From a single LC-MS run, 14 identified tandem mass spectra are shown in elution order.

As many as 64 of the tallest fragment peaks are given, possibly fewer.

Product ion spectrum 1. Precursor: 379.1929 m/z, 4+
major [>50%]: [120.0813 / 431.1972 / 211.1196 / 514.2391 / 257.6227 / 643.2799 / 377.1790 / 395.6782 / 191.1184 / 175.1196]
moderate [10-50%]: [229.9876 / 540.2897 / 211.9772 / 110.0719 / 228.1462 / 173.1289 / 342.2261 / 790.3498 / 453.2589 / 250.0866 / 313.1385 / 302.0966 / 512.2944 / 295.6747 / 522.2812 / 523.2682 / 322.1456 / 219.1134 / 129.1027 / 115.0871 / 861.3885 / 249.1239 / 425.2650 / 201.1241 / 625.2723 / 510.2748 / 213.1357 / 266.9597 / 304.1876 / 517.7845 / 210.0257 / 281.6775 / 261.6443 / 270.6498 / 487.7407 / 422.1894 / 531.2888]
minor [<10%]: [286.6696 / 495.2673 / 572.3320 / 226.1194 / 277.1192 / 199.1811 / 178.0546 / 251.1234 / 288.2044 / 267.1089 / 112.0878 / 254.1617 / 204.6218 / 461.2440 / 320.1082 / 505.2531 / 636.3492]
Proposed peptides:
#1 ARPQSLAFEHSDR, probability 99%
Mass error: -0.6 ppm
Order not shown by the fragments: A1-R2, P3-Q4, S11-D12
Explained peaks: 120.08 imm(F); 431.20 y7 2+; 211.12 b2-NH3; 514.24 y4; 257.62 y4 2+; 643.28 y5; 377.18 y3; 395.68 y6 2+; 191.12 internal AF-CO; 175.12 y1; 540.29 b5; 110.07 imm(H); 228.15 b2; 173.13 internal SL-CO; 790.35 y6; 453.26 b4; 313.14 y5-H2O 2+; 512.29 a5; 522.28 b5-H2O; 523.27 b5-NH3; 322.15 y5 2+; 219.11 internal AF; 861.39 y7; 249.12 internal FE-CO; 425.27 a4; 201.12 internal SL; 625.27 y5-H2O; 261.64 b5-H2O 2+; 270.65 b5 2+; 487.74 y8 2+; 422.19 y7-H2O 2+; 226.12 internal PQ; 277.12 internal FE; 267.11 internal EH; 112.09 imm(R-NH3); 254.16 internal RP; 461.24 internal LAFE; 505.25 precursor 3+; 636.35 b6-NH3

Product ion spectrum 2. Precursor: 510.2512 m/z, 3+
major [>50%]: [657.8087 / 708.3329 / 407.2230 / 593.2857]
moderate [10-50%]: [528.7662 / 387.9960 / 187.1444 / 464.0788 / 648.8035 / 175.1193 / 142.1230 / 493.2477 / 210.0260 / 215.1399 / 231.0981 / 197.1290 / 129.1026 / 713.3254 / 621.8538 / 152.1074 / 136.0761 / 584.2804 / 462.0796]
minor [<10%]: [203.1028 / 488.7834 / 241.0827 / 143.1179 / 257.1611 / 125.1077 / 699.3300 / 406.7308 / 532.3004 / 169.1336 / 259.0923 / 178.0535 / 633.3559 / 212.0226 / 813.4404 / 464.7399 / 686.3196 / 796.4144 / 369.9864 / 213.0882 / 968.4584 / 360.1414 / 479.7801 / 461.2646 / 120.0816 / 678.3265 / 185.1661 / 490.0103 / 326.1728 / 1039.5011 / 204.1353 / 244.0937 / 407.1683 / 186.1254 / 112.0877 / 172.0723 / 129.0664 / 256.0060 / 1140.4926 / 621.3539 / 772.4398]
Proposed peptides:
#1 LTEEAGDYTAFRR, probability 99%
Mass error: +0.0 ppm
Order not shown by the fragments: Y8-R12
Explained peaks: 657.81 y11 2+; 708.33 y12 2+; 407.22 y6 2+; 593.29 y10 2+; 528.77 y9 2+; 187.14 a2; 648.80 y11-H2O 2+; 175.12 y1; 493.25 y8 2+; 215.14 b2; 231.10 internal TE; 197.13 b2-H2O; 136.08 imm(Y); 584.28 y10-H2O 2+; 203.10 internal TE-CO; 241.08 internal EE-H2O; 699.33 y12-H2O 2+; 532.30 y4-NH3; 259.09 internal EE; 813.44 y6; 464.74 y7 2+; 796.41 y6-NH3; 213.09 internal TE-H2O; 968.46 y8-NH3; 360.14 internal TEE; 461.26 y3-NH3; 120.08 imm(F); 326.17 b3-H2O; 1039.50 y9-NH3; 244.09 internal AGD; 112.09 imm(R-NH3); 129.07 internal AG

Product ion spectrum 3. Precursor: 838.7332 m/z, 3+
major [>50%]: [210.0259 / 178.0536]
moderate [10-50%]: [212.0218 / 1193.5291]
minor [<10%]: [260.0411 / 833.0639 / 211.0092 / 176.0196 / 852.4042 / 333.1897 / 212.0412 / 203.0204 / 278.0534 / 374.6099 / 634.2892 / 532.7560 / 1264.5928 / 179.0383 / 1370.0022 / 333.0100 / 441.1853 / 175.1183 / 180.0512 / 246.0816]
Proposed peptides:
#1 APRPWEDPSTLASSQKEDADSAR, probability 90%
Mass error: -0.2 ppm
Taxon: Arabidopsis thaliana
Order not shown by the fragments: A1-D7, P8-L11, S13-E17, D18-D20, S21-A22
Explained peaks: 1193.53 y11; 833.06 precursor-NH3 3+; 852.40 b7; 333.19 y3; 634.29 y6; 1264.59 y12; 175.12 y1

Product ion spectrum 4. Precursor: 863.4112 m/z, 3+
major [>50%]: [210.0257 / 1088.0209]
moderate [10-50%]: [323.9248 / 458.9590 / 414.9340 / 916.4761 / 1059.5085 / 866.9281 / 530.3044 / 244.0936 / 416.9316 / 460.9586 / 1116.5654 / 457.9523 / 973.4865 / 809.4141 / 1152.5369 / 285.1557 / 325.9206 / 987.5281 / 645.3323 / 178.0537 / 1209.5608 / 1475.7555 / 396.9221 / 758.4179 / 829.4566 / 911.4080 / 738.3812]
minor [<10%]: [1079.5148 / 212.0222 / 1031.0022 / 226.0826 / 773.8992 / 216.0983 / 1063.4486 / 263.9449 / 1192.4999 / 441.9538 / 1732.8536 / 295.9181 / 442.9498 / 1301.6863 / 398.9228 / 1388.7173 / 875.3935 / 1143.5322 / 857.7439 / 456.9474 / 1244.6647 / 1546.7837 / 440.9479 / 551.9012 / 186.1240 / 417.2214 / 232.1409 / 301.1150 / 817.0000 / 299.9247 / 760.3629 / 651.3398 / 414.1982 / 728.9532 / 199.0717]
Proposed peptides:
#1 GLNEGGDNVDAASSGKEASALDLQNR, probability 99%
Mass error: +0.3 ppm
Order not shown by the fragments: G1-L2, N8-V9, Q24-R26
Explained peaks: 1088.02 y22 2+; 916.48 y8; 1059.51 y21 2+; 866.93 y17 2+; 530.30 y4; 244.09 internal NE; 1116.57 y10; 973.49 y19 2+; 809.41 y16 2+; 1152.54 y23 2+; 285.16 b3; 987.53 y9; 645.33 y5; 1209.56 y24 2+; 1475.76 y14; 758.42 y6; 829.46 y7; 738.38 y14 2+; 1079.51 y22-NH3 2+; 1031.00 y20 2+; 226.08 internal NE-H2O; 773.90 y15 2+; 216.10 internal NE-CO; 1732.85 y17; 1301.69 y12; 1388.72 y13; 1143.53 y23-H2O 2+; 857.74 precursor-NH3 3+; 1244.66 y11; 1546.78 y15; 186.12 internal GK; 417.22 y3; 301.12 internal NEG; 651.34 y12 2+; 414.20 b4

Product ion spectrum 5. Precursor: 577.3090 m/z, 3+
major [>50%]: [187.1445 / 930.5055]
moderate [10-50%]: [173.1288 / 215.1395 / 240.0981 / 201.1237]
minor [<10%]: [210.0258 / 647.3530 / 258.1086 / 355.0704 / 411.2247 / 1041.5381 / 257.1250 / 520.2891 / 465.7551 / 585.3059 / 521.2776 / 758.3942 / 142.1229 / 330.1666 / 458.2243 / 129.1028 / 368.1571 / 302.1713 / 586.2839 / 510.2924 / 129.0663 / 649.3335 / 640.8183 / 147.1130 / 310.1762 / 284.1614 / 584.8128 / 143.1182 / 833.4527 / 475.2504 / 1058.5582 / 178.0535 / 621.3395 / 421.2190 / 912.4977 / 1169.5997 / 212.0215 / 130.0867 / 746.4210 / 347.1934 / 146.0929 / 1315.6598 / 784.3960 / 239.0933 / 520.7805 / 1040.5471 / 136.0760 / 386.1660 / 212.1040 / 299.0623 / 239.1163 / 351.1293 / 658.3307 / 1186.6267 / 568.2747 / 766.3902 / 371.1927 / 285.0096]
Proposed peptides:
#1 TISLEQQPSVHVTYK, probability 99%
Mass error: +0.3 ppm
Order not shown by the fragments: T1-I2
Explained peaks: 187.14 a2; 930.51 y8; 173.13 internal IS-CO; 215.14 b2; 240.10 internal EQ-H2O; 201.12 internal IS; 647.35 y5; 258.11 internal EQ; 411.22 y3; 1041.54 y9-NH3; 257.13 internal QQ; 520.29 internal PSVHV; 465.76 y8 2+; 585.31 y10-NH3 2+; 521.28 y9-NH3 2+; 758.39 y13 2+; 330.17 internal SLE; 458.22 internal SLEQ; 129.10 y1-H2O; 368.16 internal EQQ-H2O; 302.17 b3; 510.29 y4; 649.33 y11-H2O 2+; 147.11 y1; 310.18 y2; 284.16 b3-H2O; 584.81 y10-H2O 2+; 833.45 y7; 1058.56 y9; 621.34 internal PSVHVT; 421.22 internal PSVH; 912.50 y8-H2O; 1169.60 y10-NH3; 130.09 y1-NH3; 746.42 y6; 1315.66 y11; 520.78 y9-H2O 2+; 1040.55 y9-H2O; 136.08 imm(Y); 386.17 internal EQQ; 658.33 y11 2+; 1186.63 y10; 371.19 internal LEQ

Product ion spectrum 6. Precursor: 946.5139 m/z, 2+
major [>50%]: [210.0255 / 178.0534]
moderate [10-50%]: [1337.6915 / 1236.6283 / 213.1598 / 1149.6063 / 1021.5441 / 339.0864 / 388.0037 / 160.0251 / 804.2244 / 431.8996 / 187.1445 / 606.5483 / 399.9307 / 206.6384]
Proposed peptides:
#1 VLVDKTSGASYNALGLAGR, probability 90%
Mass error: -1.6 ppm
Order not shown by the fragments: V1-L2, V3-K5, G8-A9, S10-R19
Explained peaks: 1337.69 y14; 1236.63 y13; 213.16 b2; 1149.61 y12; 1021.54 y10

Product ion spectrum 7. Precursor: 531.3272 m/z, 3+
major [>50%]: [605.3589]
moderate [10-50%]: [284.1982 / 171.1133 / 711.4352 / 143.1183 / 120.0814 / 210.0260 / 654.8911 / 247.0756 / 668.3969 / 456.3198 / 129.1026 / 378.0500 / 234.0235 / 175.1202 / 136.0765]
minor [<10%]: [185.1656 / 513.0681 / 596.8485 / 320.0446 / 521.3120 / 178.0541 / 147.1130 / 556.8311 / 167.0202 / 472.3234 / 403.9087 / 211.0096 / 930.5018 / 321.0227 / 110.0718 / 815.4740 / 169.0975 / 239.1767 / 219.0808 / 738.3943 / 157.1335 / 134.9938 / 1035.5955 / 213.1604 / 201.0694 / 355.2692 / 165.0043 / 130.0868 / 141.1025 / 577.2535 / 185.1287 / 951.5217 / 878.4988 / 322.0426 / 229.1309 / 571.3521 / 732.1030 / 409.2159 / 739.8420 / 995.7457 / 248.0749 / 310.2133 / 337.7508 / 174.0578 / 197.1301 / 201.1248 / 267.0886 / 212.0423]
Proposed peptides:
#1 AVLVPALQGRDIIAR, probability 99%
Mass error: +1.8 ppm
Order not shown by the fragments: A1-V2, L7-D11, I12-A14
Explained peaks: 605.36 y11 2+; 284.20 b3; 171.11 b2; 711.44 y13 2+; 143.12 a2; 654.89 y12 2+; 175.12 y1; 185.17 internal VL-CO; 596.85 y11-NH3 2+; 521.31 y9 2+; 556.83 y10 2+; 472.32 y4; 169.10 internal PA; 157.13 internal AL-CO; 213.16 internal VL; 141.10 internal PA-CO; 185.13 internal AL; 229.13 y2-NH3; 310.21 internal LVP; 197.13 internal VP

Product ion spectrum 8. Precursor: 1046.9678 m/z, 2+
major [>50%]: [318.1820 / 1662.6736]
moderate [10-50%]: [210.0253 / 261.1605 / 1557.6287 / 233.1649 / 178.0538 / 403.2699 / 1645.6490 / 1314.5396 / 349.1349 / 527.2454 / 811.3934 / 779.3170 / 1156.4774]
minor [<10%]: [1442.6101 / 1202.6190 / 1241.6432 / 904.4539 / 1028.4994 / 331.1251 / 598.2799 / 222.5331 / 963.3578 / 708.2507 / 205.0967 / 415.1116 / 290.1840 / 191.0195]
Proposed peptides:
#1 IFGLPGDEKANVDDDSAQDS, probability 90%
Mass error: -1.1 ppm
Order not shown by the fragments: I1-F2, P5-V12, D13-A17, Q18-S20
Explained peaks: 318.18 b3; 1662.67 y16; 261.16 b2; 233.16 a2; 1645.65 y16-NH3; 349.13 y3; 527.25 internal PGDEK; 811.39 b8-H2O; 1241.64 b12; 331.13 y3-H2O; 598.28 internal PGDEKA; 205.10 internal FG; 290.18 a3

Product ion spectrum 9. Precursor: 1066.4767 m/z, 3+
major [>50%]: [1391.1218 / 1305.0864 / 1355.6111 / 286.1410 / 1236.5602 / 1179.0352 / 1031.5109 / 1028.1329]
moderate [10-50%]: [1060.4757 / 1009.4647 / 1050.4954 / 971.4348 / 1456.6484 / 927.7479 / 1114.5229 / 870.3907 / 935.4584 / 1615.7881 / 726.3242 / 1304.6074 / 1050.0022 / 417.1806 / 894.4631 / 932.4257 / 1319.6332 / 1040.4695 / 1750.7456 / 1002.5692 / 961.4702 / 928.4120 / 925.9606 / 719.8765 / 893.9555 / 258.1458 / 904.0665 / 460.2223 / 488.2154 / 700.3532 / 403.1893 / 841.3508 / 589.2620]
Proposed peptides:
#1 DGLMATHDEETENFFRGTDVNC[+57.0215]ILC[+57.0215]PR, probability 90%
Mass error: +2.2 ppm
Order not shown by the fragments: G2-L3, T11-R16, G17-D19, N21-R27
Explained peaks: 1391.12 y23 2+; 1305.09 y21 2+; 1355.61 y22 2+; 286.14 b3; 1236.56 y20 2+; 1179.04 y19 2+; 1031.51 y8; 1028.13 y26 3+; 1060.48 precursor-H2O 3+; 1050.50 y17 2+ M+1; 971.43 y24 3+; 1456.65 y24 2+; 1114.52 y18 2+; 726.32 b7; 1304.61 y11; 1050.00 y17 2+; 417.18 b4; 932.43 y7; 925.96 y15-H2O 2+; 258.15 a3; 460.22 a5; 488.22 b5; 841.35 b8; 589.26 b6

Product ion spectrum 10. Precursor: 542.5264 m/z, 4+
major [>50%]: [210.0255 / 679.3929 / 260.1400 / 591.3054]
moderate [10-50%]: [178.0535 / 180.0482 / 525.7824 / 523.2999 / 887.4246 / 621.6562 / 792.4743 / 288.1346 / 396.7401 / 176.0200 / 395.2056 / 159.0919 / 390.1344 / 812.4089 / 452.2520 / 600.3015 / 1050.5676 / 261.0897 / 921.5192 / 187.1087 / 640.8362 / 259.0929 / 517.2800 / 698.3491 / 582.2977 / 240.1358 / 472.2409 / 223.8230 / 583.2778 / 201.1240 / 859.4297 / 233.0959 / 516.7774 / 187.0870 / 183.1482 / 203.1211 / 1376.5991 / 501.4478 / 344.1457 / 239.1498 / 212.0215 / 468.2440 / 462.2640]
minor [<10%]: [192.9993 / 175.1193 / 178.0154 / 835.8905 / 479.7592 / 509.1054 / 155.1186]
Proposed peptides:
#1 TWQKDLDVMEELGVKGYR, probability 99%
Mass error: -0.7 ppm
Order not shown by the fragments: T1-W2, Q3-K4, D5-L6, G13-V14, G16-Y17
Explained peaks: 679.39 y6; 260.14 a2; 591.31 y10 2+; 525.78 y9 2+; 523.30 y4; 887.42 b7; 792.47 y7; 288.13 b2; 396.74 y7 2+; 395.21 y3; 159.09 imm(W); 390.13 internal MEE; 812.41 y14 2+; 452.25 y8-H2O 2+; 1050.57 y9; 261.09 internal ME; 921.52 y8; 640.84 y11 2+; 259.09 internal EE; 517.28 y9-H2O 2+ M+1; 698.35 y12 2+; 582.30 y10-H2O 2+; 472.24 internal KDLD; 859.43 a7; 233.10 internal ME-CO; 516.78 y9-H2O 2+; 344.15 internal DLD; 175.12 y1

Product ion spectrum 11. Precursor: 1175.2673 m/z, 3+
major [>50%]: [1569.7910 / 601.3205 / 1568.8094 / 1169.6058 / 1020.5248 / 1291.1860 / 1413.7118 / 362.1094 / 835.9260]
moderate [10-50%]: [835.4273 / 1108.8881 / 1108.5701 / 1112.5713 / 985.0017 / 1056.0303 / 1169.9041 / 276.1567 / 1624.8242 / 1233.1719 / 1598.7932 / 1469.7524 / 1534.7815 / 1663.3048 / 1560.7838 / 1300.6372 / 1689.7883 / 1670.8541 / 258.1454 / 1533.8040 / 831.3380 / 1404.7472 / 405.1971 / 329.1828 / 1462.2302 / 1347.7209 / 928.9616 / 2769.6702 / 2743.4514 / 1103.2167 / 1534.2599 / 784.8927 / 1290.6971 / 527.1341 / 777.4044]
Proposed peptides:
#1 TVQEEEDLDKLLAALGETPAAERPASSTPVEEK, probability 90%
Mass error: +6.3 ppm
Order not shown by the fragments: T1-Q3, K10-L11, L15-E17, P19-T28, P29-V30, E32-K33
Explained peaks: 601.32 y5; 1568.81 y15; 1169.61 precursor-NH3 3+; 1020.52 y20 2+; 1413.71 b12; 835.93 y16 2+ M+1; 835.43 y16 2+; 1112.57 y22 2+; 985.00 y19 2+; 1056.03 y21 2+; 276.16 y2; 1624.82 b31 2+; 1233.17 y24 2+; 1300.64 b11; 258.15 y2-H2O; 1533.80 y29 2+; 831.34 b7; 1404.75 y27 2+; 405.20 y3; 329.18 b3; 1462.23 b28 2+; 784.89 y15 2+; 1290.70 y25 2+

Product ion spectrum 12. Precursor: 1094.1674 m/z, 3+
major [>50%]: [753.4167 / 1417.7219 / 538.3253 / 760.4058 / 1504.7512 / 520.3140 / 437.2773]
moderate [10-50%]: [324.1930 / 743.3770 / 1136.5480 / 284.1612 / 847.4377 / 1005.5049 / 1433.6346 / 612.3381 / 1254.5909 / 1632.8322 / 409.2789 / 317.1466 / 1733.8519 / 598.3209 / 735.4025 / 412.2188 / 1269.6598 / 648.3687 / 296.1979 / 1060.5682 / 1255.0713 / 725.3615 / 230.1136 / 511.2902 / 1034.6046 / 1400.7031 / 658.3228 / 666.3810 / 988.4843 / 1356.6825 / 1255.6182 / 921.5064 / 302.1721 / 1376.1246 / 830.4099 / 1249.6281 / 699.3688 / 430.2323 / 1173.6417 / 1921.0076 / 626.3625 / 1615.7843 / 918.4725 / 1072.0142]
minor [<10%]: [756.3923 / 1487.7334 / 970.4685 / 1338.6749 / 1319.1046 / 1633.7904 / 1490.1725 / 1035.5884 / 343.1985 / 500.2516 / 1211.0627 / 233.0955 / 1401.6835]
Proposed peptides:
#1 TTVIDDQSDYYESESSTWLSAEEKELVR, probability 90%
Mass error: -4.2 ppm
Order not shown by the fragments: T1-V3, D6-Q7, D9-Y10, Y11-W18, S20-R28
Explained peaks: 284.16 b3-H2O; 1433.63 y24 2+; 1254.59 y21 2+; 1060.57 y9; 302.17 b3; 1376.12 y23 2+; 1173.64 y10; 1072.01 y18 2+; 1490.17 y25 2+; 1211.06 y20 2+

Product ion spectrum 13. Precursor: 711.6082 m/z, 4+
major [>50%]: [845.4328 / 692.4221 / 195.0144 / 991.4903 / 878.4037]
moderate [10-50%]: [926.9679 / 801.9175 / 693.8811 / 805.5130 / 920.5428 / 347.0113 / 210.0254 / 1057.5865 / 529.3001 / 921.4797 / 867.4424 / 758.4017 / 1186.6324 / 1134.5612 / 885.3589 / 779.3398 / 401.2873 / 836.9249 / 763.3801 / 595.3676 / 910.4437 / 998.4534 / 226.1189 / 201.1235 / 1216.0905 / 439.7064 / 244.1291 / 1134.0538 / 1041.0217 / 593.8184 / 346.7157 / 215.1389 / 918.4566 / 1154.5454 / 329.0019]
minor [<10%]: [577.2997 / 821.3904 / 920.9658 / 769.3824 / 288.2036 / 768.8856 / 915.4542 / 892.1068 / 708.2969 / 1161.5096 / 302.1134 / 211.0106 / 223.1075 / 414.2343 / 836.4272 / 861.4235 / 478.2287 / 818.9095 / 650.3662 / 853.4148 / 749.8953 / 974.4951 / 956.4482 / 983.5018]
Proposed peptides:
#1 VADKYWDLYSSESLEHDLPGHLLR, probability 99%
Mass error: +3.9 ppm
Order not shown by the fragments: A2-K4, G20-H21, L23-R24
Explained peaks: 845.43 y15 2+; 692.42 y6; 991.49 b8; 878.40 b7; 926.97 y16 2+; 801.92 y14 2+; 693.88 y12 2+; 805.51 y7; 920.54 y8; 1057.59 y9; 529.30 y9 2+; 758.40 y13 2+; 1186.63 y10; 1134.56 y19 2+ M+1; 401.29 y3; 836.92 y15-NH3 2+; 763.38 b6; 595.37 y5; 201.12 internal SL; 439.71 b7 2+; 244.13 internal DK; 1134.05 y19 2+; 1041.02 y18 2+; 593.82 y10 2+; 346.72 y6 2+; 918.46 y16-NH3 2+; 1154.55 b9; 577.30 b5; 288.20 y2; 915.45 y23 3+; 302.11 internal WD; 414.23 b4; 836.43 y15-H2O 2+; 478.23 internal ADKY; 650.37 y11 2+; 749.90 y13-NH3 2+; 974.50 y17-H2O 2+; 983.50 y17 2+

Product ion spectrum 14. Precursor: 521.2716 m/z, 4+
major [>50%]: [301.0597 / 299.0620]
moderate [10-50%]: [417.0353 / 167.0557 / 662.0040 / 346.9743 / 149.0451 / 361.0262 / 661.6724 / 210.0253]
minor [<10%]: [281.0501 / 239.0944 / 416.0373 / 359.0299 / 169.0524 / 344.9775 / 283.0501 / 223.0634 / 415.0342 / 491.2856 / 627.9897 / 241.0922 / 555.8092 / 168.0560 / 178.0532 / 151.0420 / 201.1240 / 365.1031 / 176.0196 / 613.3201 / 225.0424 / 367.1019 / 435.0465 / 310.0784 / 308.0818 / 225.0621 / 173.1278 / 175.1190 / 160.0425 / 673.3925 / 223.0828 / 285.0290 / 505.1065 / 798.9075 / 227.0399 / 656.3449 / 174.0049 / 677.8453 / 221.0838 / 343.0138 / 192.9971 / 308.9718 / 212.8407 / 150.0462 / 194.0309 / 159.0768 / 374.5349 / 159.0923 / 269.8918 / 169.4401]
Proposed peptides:
#1 VTERELEDEFRSFGVIR, probability 90%
Mass error: +1.5 ppm
Order not shown by the fragments: E3-R4, E5-L6, F10-I16
Explained peaks: 662.00 y16 3+ M+1; 661.67 y16 3+; 491.29 y8 2+; 627.99 y15 3+; 555.81 y9 2+; 201.12 b2; 613.32 y10 2+; 173.13 a2; 175.12 y1; 798.91 y13 2+; 677.85 y11 2+

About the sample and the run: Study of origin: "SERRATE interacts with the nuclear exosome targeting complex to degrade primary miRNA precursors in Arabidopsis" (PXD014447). The sample derives from Arabidopsis thaliana. The protease here was trypsin. Tandem mass spectra were obtained on Q Exactive.